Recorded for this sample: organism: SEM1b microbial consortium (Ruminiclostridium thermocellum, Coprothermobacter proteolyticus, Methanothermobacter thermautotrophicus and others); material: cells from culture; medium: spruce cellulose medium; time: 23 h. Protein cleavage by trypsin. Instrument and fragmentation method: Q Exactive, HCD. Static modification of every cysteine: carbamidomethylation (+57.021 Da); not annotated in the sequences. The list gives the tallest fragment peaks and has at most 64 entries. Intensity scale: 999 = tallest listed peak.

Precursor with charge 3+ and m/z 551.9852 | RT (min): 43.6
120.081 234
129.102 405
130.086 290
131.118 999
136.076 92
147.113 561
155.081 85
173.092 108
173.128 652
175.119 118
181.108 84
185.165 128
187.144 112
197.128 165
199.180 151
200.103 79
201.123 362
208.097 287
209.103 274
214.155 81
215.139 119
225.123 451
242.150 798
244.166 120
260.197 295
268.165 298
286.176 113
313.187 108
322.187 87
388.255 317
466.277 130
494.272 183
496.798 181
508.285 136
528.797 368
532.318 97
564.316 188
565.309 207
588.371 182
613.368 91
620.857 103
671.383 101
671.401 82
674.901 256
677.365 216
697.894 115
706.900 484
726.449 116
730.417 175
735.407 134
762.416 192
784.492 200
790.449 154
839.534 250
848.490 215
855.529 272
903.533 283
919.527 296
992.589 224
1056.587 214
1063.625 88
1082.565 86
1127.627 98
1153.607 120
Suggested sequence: LQATLAHALM(+15.99)SIGAIK, 0.99
Mods: oxidation on M10
Formula: C73H128N20O21S
Precursor error: +3.3 ppm
Explained intensity: 67%
Bond coverage: 12 of 15
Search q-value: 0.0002
Precursor neutral mass: 1652.934 Da
Order not fixed by the main ion series: L1-Q2, H7-A8, G13-A14
Labelled peaks: 242.150 = b_2; 173.128 = int SI-CO; 147.113 = y_1; 706.900 = y_14^2; 225.123 = b_2-NH3; 129.102 = y_1-H2O; 528.797 = y_10^2; 201.123 = int SI; 388.255 = y_4; 919.527 = b_9; 260.197 = y_2; 130.086 = y_1-NH3; 209.103 = int AH; 855.529 = y_9-CH4SO; 674.901 = y_14-CH4SO^2; 992.589 = y_10-CH4SO; 848.490 = y_8; 1056.587 = y_10; 784.492 = y_8-CH4SO; 762.416 = y_15-NH3^2; 564.316 = y_11^2; 588.371 = y_6; 496.798 = y_10-CH4SO^2; 197.128 = int TL-H2O; 1153.607 = b_11; 215.139 = int TL; 697.894 = y_14-H2O^2; 286.176 = y_6-NH3^2; 187.144 = int TL-CO; 313.187 = b_3; 173.092 = int AT; 620.857 = y_12^2; 671.383 = y_13^2; 1127.627 = y_11; 532.318 = y_11-CH4SO^2; 1063.625 = y_11-CH4SO; 322.187 = int LAH; 155.081 = int AT-H2O; 181.108 = int AH-CO; 214.155 = a_2; 200.103 = int QA